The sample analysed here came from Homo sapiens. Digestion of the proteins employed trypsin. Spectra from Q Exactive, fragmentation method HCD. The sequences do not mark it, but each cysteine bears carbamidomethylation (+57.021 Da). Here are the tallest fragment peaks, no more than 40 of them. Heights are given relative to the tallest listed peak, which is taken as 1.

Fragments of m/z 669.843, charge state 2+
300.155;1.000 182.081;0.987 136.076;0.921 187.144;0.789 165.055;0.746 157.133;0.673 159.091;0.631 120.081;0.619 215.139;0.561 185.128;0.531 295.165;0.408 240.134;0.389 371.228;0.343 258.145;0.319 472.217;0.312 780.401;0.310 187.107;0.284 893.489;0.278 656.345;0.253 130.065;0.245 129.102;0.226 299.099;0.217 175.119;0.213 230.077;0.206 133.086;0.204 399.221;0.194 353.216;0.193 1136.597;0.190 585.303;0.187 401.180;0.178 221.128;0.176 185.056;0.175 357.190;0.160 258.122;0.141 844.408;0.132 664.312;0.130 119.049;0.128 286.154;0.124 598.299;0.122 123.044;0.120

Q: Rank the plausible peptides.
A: ALDVWAMGVTLY
Estimated probability: 99%
Alternatives: none found

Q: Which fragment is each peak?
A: 136.076 [imm Y] | 157.133 [a2] | 159.091 [imm W] | 182.081 [y1] | 185.128 [b2] | 187.144 [internal TL-CO] | 215.139 [internal TL] | 240.134 [internal GVT-H2O] | 258.122 [internal WA] | 258.145 [internal GVT] | 286.154 [internal VW] | 295.165 [y2] | 300.155 [b3] | 357.190 [internal VWA] | 371.228 [a4] | 399.221 [b4] | 401.180 [internal DVW] | 472.217 [internal DVWA] | 585.303 [b5] | 656.345 [b6] | 844.408 [b8]

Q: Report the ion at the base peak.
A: m/z 300.155 = b3; the first 3 residues (ALD), charge 1+.